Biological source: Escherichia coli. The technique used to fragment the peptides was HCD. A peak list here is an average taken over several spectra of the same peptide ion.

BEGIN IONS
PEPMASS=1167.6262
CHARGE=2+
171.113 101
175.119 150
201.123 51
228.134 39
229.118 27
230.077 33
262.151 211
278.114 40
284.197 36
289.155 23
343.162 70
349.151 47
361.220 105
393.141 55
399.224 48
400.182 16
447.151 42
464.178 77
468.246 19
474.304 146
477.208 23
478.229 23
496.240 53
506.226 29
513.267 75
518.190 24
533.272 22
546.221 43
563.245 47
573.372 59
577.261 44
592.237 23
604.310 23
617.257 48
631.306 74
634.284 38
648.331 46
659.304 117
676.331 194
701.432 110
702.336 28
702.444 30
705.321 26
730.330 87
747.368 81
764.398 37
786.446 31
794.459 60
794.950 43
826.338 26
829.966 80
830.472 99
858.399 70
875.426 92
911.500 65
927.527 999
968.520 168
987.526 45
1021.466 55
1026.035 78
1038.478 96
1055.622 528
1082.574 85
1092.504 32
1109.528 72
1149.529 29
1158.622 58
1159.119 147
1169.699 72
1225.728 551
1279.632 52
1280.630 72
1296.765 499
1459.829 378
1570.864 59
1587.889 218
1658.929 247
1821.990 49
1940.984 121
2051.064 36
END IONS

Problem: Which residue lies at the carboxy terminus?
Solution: It is arginine (R).

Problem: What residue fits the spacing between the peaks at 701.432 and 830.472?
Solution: The residue matching the gap of 129.040 is glutamate (E), residue mass 129.043.

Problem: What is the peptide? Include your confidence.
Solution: AVIDNYAQYAGIKPEQVLVSR
ID confidence: 99%

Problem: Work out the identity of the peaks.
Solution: 927.53 is y(8) | 1225.73 is y(11) | 1055.62 is y(9) | 1296.77 is y(12) | 1459.83 is y(13) | 1658.93 is y(15) | 1587.89 is y(14) | 262.15 is y(2) | 676.33 is b(6) | 968.52 is y(17)^2 | 175.12 is y(1) | 1159.12 is prec-17^2 | 474.30 is y(4) | 659.30 is b(6)-17 | 701.43 is y(6) | 361.22 is y(3) | 171.11 is b(2) | 830.47 is y(7) | 875.43 is b(8) | 1082.57 is y(19)^2 | 747.37 is b(7) | 829.97 is y(15)^2 | 1026.04 is y(18)^2 | 464.18 is DNYA internal | 513.27 is b(5) | 1280.63 is b(12) isotope | 1109.53 is b(10) | 343.16 is IDN internal | 858.40 is b(8)-17 | 911.50 is y(16)^2 | 573.37 is y(5) | 1570.86 is y(14)-17 | 1158.62 is prec-18^2 | 1021.47 is b(9)-17 | 393.14 is DNY internal | 496.24 is b(5)-17 | 1279.63 is b(12) | 201.12 is ID-28 internal | 1821.99 is y(16) | 399.22 is b(4) | 349.15 is NYA internal | 648.33 is a(6) | 987.53 is b(18)^2 | 278.11 is NY internal | 228.13 is QV internal | 284.20 is b(3) | 2051.06 is y(18) | 230.08 is DN internal | 1092.50 is b(10)-17 | 702.44 is y(6) isotope | 506.23 is IDNY internal | 1149.53 is b(11)-17 | 229.12 is ID internal | 477.21 is NYAQ internal

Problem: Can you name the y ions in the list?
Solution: y1, y2, y3, y4, y5, y6, y7, y8, y9, y11, y12, y13, y14, y15, y16, y17, y18 and y19.